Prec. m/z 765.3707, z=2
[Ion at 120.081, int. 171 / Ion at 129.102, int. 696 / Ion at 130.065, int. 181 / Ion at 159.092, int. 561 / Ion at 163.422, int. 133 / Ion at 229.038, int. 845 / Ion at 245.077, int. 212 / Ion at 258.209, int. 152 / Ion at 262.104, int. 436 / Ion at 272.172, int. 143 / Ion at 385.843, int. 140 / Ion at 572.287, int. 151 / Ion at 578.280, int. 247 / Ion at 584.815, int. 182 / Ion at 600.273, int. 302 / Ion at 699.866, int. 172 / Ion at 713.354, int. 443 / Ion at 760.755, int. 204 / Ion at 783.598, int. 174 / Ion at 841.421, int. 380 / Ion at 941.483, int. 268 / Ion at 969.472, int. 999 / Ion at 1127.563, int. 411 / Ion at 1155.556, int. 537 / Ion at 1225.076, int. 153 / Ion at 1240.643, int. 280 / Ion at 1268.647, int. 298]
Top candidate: REANELQQWINE
Assignment confidence: secure
Elemental formula: C65H100N20O23 | Precursor mass error: -0.1 ppm | Intensity explained: 61% | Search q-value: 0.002 | Organism: Homo sapiens | Observed mass: 1528.727 Da | Termini: one end was not made by the enzyme
Peak assignments:
* 159.092 = imm W
* 245.077 = y2-NH3
* 262.104 = y2
* 578.280 = b9 2+
* 600.273 = b5
* 713.354 = b6
* 841.421 = b7
* 941.483 = a8
* 969.472 = b8
* 1127.563 = a9
* 1155.556 = b9
* 1240.643 = a10
* 1268.647 = b10

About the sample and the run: Organism(s): Homo sapiens. Recorded for this sample: material: frontal cortex; clinical group: Alzheimer's disease. Proteins were cut into peptides with Lys-N. The measurements used Orbitrap Eclipse as the mass spectrometer and HCD for fragmentation.